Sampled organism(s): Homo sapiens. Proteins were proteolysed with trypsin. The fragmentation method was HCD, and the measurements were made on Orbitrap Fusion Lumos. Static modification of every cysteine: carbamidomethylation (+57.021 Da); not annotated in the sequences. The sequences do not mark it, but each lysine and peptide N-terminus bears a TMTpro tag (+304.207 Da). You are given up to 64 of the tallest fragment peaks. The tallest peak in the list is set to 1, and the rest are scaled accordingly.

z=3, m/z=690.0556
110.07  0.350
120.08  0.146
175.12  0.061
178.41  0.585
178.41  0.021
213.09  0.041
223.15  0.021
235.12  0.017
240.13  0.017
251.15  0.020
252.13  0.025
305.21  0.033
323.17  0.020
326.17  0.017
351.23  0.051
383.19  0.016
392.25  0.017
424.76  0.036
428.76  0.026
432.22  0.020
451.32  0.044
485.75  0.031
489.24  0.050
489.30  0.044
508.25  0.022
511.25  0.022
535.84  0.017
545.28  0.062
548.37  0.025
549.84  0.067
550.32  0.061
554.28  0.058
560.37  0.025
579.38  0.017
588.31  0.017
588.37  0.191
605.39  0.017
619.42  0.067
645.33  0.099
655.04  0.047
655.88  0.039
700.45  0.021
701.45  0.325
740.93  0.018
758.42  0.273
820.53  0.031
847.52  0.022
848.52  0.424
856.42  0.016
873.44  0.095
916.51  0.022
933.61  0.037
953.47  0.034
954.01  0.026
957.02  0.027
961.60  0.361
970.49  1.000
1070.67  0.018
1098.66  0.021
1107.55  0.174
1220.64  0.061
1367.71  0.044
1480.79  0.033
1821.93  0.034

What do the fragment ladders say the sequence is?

The 3+ precursor at m/z 690.0556 corresponds to a neutral mass of 2067.145 Da.

y ions: C-terminus first, starting mass water plus a proton (19.018):
y1 175.12: +156.10 = R
y? 432.22: +257.10 = a mass that would fit A + W, or C(+57.02) + P, or E + Q
y? 489.24: +57.02 = G
y? 588.31: +99.07 = V
y? 645.33: +57.02 = G
y? 758.42: +113.09 = L/I
y? 873.44: +115.02 = D
y? 970.49: +97.05 = P
y? 1107.55: +137.06 = H
y? 1220.64: +113.09 = L/I
y? 1367.71: +147.07 = F
y? 1480.79: +113.08 = L/I
MH+ - last y ion: 587.36 = unidentified residues

From a start of one proton (1.007), the b ions read from the N-terminal end:
b2 489.30: +488.29 = a mass that would fit P + S, after taking off the terminal +304.21
b3 588.37: +99.07 = V
b4 701.45: +113.08 = L/I
b5 848.52: +147.07 = F
b6 961.60: +113.08 = L/I
b7 1098.66: +137.06 = H

Reading, N- to C-terminus: [488.29 Da]VLFLHPDLGVG[257.10 Da]R (unresolved stretches are given as masses). L stands for leucine or isoleucine, which have the same mass.

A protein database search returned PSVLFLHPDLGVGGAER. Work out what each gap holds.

Gap 488.29 -> (tmtpro)-PS (488.292)
Gap 257.10 -> GAE (257.101)
The peptide's calculated mass is 2067.144 Da.

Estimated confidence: almost certain
Peak assignments:
ion	m/z
y(1)	175.12
y(4)	432.22
y(5)	489.24
y(6)	588.31
y(7)	645.33
y(7)^2	323.17
y(8)	758.42
y(9)	873.44
y(10)	970.49
y(10)^2	485.75
y(11)	1107.55
y(11)^2	554.28
y(12)	1220.64
y(13)	1367.71
y(14)	1480.79
b(2)	489.30
b(3)	588.37
b(4)	701.45
b(5)	848.52
b(6)	961.60
b(7)	1098.66
b(7)^2	549.84
b(9)^2	655.88
b(11)^2	740.93
y(9)-NH3	856.42
y(10)-NH3	953.47
y(11)-H2O^2	545.28
a(3)	560.37
a(5)	820.53
a(6)	933.61
a(7)	1070.67
int(PD)	213.09
int(LH-CO)	223.15
int(HP)	235.12
int(LH)	251.15
int(PDL)	326.17
int(PDLG)	383.19
Imm-H	110.07
Imm-F	120.08
tag ion	305.21